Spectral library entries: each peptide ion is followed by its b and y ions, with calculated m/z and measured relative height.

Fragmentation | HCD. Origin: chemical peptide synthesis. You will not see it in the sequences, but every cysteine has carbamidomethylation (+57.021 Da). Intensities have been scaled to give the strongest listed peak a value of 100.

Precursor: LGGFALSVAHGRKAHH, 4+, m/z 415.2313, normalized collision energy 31
156.077 = 75 [y1]
171.113 = 14 [b2]
228.134 = 6 [b3]
281.488 = 3 [y7^3]
293.136 = 6 [y2]
305.167 = 12 [y8^3]
338.190 = 3 [y9^3]
353.199 = 7 [y6^2]
364.173 = 2 [y3]
367.200 = 4 [y10^3]
375.203 = 3 [b4]
404.895 = 3 [y11^3]
421.728 = 22 [y7^2]
428.574 = 2 [y12^3]
446.240 = 10 [b5]
457.247 = 40 [y8^2]
477.597 = 2 [y13^3]
492.268 = 2 [y4]
496.604 = 1 [y14^3]
506.781 = 25 [y9^2]
515.611 = 1 [y15^3]
550.297 = 100 [y10^2]
559.324 = 1 [b6]
583.825 = 2 [b12^2]
606.839 = 63 [y11^2]
642.358 = 60 [y12^2]
646.356 = 1 [b7]
648.369 = 1 [y5]
705.390 = 13 [y6]
715.892 = 3 [y13^2]
842.449 = 7 [y7]
913.486 = 5 [y8]
1099.587 = 1 [y10]

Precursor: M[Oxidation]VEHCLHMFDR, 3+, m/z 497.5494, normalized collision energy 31
175.119 = 42 [y1]
247.111 = 13 [b2]
284.631 = 1 [y4^2]
290.146 = 7 [y2]
337.125 = 2 [b5^2]
353.160 = 29 [y5^2]
376.154 = 11 [b3]
409.703 = 4 [y6^2]
437.214 = 48 [y3]
462.197 = 11 [b7^2]
489.718 = 29 [y7^2]
513.213 = 3 [b4]
527.717 = 1 [b8^2]
558.247 = 93 [y8^2]
568.255 = 100 [y4]
622.769 = 63 [y9^2]
658.765 = 2 [b10^2]
672.303 = 24 [y10^2]
673.243 = 6 [b5]
705.314 = 56 [y5]
818.398 = 24 [y6]
923.386 = 1 [b7]
978.428 = 34 [y7]
1115.487 = 2 [y8]

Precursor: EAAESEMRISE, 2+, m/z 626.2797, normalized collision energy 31
148.060 = 17 [y1]
201.087 = 60 [b2]
235.092 = 25 [y2]
272.124 = 14 [b3]
348.177 = 2 [y3]
401.167 = 5 [b4]
426.200 = 1 [y7^2]
452.695 = 1 [b8^2]
488.199 = 1 [b5]
504.278 = 15 [y4]
526.240 = 1 [y9^2]
552.753 = 1 [b10^2]
635.318 = 37 [y5]
764.361 = 32 [y6]
851.393 = 100 [y7]
904.383 = 12 [b8]
980.435 = 36 [y8]
1017.467 = 5 [b9]
1051.472 = 39 [y9]
1104.499 = 3 [b10]
1122.510 = 3 [y10]

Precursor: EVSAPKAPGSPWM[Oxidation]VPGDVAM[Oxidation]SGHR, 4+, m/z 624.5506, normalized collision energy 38
156.593 = 1 [y2^2]
175.119 = 26 [y1]
228.619 = 2 [y4^2]
229.118 = 20 [b2]
302.137 = 4 [y5^2]
312.178 = 7 [y2]
316.150 = 5 [b3]
337.656 = 10 [y6^2]
342.190 = 4 [b7^2]
348.163 = 4 [y10^3]
387.187 = 9 [b4]
387.190 = 9 [y7^2]
456.231 = 47 [y4]
462.743 = 1 [b10^2]
473.214 = 6 [y9^2]
484.240 = 1 [b5]
492.224 = 1 [y13^3]
511.269 = 3 [b11^2]
521.740 = 100 [y10^2]
524.575 = 3 [y14^3]
571.275 = 11 [y11^2]
603.267 = 27 [y5]
644.792 = 2 [y12^2]
674.304 = 39 [y6]
677.827 = 2 [b13^2]
683.372 = 10 [b7]
727.351 = 2 [y21^3]
727.361 = 2 [b14^2]
773.372 = 13 [y7]
774.361 = 6 [b23^3]
786.358 = 2 [y14^2]
837.446 = 3 [b9]
924.479 = 12 [b10]
945.421 = 17 [y9]
1042.474 = 57 [y10]
1141.542 = 6 [y11]
1207.611 = 1 [b12]

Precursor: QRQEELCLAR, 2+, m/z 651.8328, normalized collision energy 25
175.119 = 100 [y1]
285.167 = 37 [b2]
542.268 = 38 [b4]
632.355 = 56 [y5]
671.311 = 40 [b5]
761.397 = 41 [y6]
944.425 = 22 [b7]
1018.499 = 59 [y8]
1057.510 = 22 [b8]
1128.547 = 49 [b9]

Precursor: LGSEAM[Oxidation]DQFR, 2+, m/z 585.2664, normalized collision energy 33
171.113 = 78 [b2]
175.119 = 100 [y1]
258.145 = 48 [b3]
322.187 = 30 [y2]
356.658 = 12 [y5^2]
387.187 = 16 [b4]
392.176 = 22 [y6^2]
450.246 = 42 [y3]
456.698 = 8 [y7^2]
500.214 = 15 [y8^2]
565.273 = 69 [y4]
712.308 = 53 [y5]
783.345 = 81 [y6]
999.420 = 23 [y8]
1056.442 = 51 [y9]

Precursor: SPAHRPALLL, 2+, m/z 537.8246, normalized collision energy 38
132.102 = 31 [y1]
185.092 = 53 [b2]
245.186 = 32 [y2]
256.129 = 12 [b3]
275.148 = 9 [b5^2]
323.675 = 7 [b6^2]
359.193 = 91 [b7^2]
393.188 = 7 [b4]
410.264 = 6 [y7^2]
415.735 = 49 [b8^2]
445.782 = 3 [y8^2]
472.277 = 11 [b9^2]
494.309 = 8 [y9^2]
526.360 = 6 [y5]
549.289 = 30 [b5]
682.461 = 32 [y6]
717.379 = 47 [b7]
819.520 = 72 [y7]
830.463 = 100 [b8]
890.557 = 92 [y8]
943.547 = 16 [b9]
987.610 = 9 [y9]

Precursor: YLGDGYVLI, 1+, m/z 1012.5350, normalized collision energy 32
245.186 = 39 [y2]
277.155 = 89 [b2]
334.176 = 50 [b3]
449.203 = 90 [b4]
506.225 = 100 [b5]
669.288 = 70 [b6]
768.356 = 28 [b7]

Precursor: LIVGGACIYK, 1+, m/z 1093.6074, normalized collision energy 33
147.113 = 7 [y1]
227.175 = 35 [b2]
310.176 = 43 [y2]
326.244 = 10 [b3]
383.265 = 7 [b4]
423.260 = 19 [y3]
440.287 = 11 [b5]
511.324 = 36 [b6]
583.291 = 85 [y4]
654.328 = 26 [y5]
671.354 = 77 [b7]
711.349 = 31 [y6]
768.371 = 100 [y7]
784.439 = 24 [b8]
867.439 = 76 [y8]
947.502 = 9 [b9]
980.523 = 12 [y9]

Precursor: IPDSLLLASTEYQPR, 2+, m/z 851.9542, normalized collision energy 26
175.119 = 1 [y1]
211.144 = 4 [b2]
272.172 = 25 [y2]
326.171 = 7 [b3]
400.230 = 11 [y3]
413.203 = 25 [b4]
526.287 = 46 [b5]
563.294 = 15 [y4]
639.371 = 57 [b6]
692.336 = 11 [y5]
752.455 = 24 [b7]
793.384 = 22 [y6]
795.412 = 34 [y14^2]
823.492 = 18 [b8]
880.416 = 72 [y7]
910.524 = 2 [b9]
951.453 = 100 [y8]
1011.572 = 1 [b10]
1064.537 = 77 [y9]
1140.615 = 2 [b11]
1177.621 = 47 [y10]
1290.705 = 7 [y11]
1303.678 = 3 [b12]
1377.737 = 5 [y12]
1431.737 = 5 [b13]
1492.764 = 7 [y13]
1589.817 = 1 [y14]